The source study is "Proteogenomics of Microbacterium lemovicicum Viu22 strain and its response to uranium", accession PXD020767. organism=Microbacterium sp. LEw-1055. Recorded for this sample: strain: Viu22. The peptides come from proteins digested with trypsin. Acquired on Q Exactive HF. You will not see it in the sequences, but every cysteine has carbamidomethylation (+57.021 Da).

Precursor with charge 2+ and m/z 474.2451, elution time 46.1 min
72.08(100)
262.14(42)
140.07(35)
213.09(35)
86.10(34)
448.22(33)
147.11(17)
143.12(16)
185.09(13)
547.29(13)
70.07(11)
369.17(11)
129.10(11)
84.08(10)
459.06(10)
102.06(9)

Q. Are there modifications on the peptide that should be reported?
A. No modification to report.

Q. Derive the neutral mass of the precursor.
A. The expression (m/z − 1.00728) × 2 evaluates to 946.476 Da.

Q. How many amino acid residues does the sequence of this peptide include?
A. It has 8 residues.

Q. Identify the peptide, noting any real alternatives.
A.
* ETAVVWDK (secure, 99%)

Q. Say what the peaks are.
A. 72.08 (imm V); 84.08 (imm K-17); 102.06 (a1); 129.10 (y1-18); 147.11 (y1); 213.09 (b2-18); 262.14 (y2); 448.22 (y3); 547.29 (y4)

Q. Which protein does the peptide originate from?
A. Glycerol kinase (glpK, A0A147EXN0, Microbacterium testaceum), residues 83 to 90; the same sequence is also encoded elsewhere (other genes: 1).